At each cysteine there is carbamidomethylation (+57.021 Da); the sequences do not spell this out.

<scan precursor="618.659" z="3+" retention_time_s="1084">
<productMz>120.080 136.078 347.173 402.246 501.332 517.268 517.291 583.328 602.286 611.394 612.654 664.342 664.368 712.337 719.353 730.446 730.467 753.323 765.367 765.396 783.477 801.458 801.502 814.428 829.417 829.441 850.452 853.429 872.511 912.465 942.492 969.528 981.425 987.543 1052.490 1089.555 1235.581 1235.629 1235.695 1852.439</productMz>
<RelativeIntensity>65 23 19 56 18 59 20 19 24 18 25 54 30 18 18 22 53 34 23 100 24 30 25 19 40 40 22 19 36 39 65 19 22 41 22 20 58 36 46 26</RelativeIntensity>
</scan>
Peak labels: 402.246 [y4] | 517.268 [y5 +D] | 664.342 [y6 +F] | 765.396 [y7 +T] | 912.465 [y8 +F] | 602.286 [b5] | 829.417 [b7 +LN] | 942.492 [b8 +L] | 1089.555 [b9 +F] | 1235.629 [y11-NH3] | 612.654 [parent-H2O+++] | 120.080 [F immonium] | 136.078 [Y immonium]
Peptide: SIYHTLNLFTFDGIGR
P(correct): 0.90
Formula: C86H128N22O24
Theoretical neutral mass: 1852.9472 Da
Share of listed intensity explained: 45%
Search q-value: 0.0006
Observed mass: 1852.955 Da
Residues the ladder does not order: S1-T5, L6-N7, G13-R16

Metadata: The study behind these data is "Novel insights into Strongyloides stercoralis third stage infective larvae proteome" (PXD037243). The sample material stems from Strongyloides stercoralis. Conditions of this sample: material: infective third-stage larvae (iL3); time: 3 days agar plate culture; extract: RapiGest SF in TEAB lysate, tryptic digest. Digestion: trypsin. Instrument | TripleTOF 5600.